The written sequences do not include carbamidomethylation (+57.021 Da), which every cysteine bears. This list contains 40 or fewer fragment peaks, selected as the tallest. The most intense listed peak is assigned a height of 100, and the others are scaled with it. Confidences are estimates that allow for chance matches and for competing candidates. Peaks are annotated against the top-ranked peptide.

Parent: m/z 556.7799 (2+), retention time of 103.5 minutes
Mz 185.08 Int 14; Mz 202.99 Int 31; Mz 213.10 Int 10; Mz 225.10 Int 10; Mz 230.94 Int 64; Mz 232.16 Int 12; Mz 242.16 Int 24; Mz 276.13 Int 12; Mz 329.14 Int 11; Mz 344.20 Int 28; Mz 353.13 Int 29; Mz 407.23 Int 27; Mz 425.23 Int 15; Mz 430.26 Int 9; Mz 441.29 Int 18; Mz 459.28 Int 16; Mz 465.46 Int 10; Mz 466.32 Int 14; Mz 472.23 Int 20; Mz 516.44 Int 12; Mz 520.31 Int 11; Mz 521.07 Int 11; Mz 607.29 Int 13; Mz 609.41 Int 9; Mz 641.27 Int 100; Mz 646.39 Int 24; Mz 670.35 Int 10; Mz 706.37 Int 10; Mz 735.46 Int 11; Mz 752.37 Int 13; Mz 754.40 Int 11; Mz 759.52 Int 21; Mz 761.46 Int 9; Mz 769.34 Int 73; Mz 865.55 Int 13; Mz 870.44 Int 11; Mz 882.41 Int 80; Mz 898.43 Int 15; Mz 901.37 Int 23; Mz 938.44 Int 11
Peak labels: a(2) (202.99) | b(2)-H2O (213.10) | b(2) (230.94) | y(2) (276.13) | b(3) (344.20) | y(3) (407.23) | b(4) (472.23) | y(5) (641.27) | b(6) (706.37) | y(6) (769.34) | y(7) (882.41) | b(8) (938.44)
Rank 1: TELQSFMTR 99%
Modifications: none
Molecular formula: C47H77N13O16S
Monoisotopic mass: 1111.5332 Da
Backbone bonds with an ion: 6 of 8
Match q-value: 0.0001
Neutral mass: 1111.545 Da

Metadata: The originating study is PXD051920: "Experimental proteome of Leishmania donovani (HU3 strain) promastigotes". Source species: Leishmania donovani. Experimental condition: strain: HU3; material: promastigote cells; time: mid-logarithmic growth phase; medium: RPMI with 10% fetal bovine serum and hemin. The digestion used trypsin. Instrument: LTQ Orbitrap Velos. Fragment masses are of low resolution, good to about 0.5 m/z.